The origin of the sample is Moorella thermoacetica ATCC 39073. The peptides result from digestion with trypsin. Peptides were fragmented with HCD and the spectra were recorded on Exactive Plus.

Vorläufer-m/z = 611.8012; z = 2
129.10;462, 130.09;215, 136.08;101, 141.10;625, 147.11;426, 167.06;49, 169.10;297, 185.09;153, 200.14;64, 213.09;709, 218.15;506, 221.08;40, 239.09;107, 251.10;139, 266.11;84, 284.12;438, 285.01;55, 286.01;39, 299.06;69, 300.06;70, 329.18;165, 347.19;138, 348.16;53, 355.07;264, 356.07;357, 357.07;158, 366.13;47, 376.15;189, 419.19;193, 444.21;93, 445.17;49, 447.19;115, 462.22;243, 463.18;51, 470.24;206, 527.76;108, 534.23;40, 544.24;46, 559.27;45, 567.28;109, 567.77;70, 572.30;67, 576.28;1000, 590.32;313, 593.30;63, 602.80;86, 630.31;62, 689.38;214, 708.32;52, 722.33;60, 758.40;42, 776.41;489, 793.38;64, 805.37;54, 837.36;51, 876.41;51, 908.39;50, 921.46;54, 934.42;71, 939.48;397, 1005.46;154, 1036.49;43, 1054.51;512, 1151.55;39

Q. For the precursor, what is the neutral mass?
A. 1221.588 Da = 2 × (m/z − 1.00728).

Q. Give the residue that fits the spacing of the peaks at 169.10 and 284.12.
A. The gap equals 115.02 and corresponds to aspartate (D), which has a residue mass of 115.03.

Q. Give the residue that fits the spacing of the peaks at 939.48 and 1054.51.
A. Delta = 115.03; match: aspartate (D) (residue mass 115.03).

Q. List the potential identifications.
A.
1. APDYSVKDEAK (99%)

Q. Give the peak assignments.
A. 576.28 is y10(2+); 213.09 is int(PD); 141.10 is a2; 1054.51 is y9; 218.15 is y2; 776.41 is y7; 129.10 is y1-H2O; 284.12 is b3; 147.11 is y1; 939.48 is y8; 590.32 is y5; 169.10 is b2; 462.22 is y4; 130.09 is y1-NH3; 689.38 is y6; 470.24 is y8(2+); 419.19 is a4; 376.15 is int(PDY); 329.18 is y3-H2O; 1005.46 is b9; 185.09 is int(PD-CO); 251.10 is int(YS); 347.19 is y3; 447.19 is b4; 567.28 is y10-H2O(2+); 527.76 is y9(2+); 136.08 is immonium Y; 444.21 is y4-H2O; 602.80 is prec-H2O(2+); 266.11 is b3-H2O; 567.77 is y10-NH3(2+); 572.30 is y5-H2O; 200.14 is y2-H2O; 921.46 is y8-H2O; 463.18 is int(PDYS); 876.41 is b8; 366.13 is int(DYS); 1036.49 is y9-H2O; 758.40 is y7-H2O; 1151.55 is y10

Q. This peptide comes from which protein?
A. Carbon monoxide dehydrogenase/acetyl-CoA synthase subunit beta (P27989), residues 132 to 142; the same sequence is also encoded elsewhere (other genes: 1).

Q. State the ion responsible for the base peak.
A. That's y10(2+) at m/z 576.28, in other words the last 10 residues (PDYSVKDEAK), charge 2+.

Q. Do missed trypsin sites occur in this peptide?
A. 1 missed: after K7.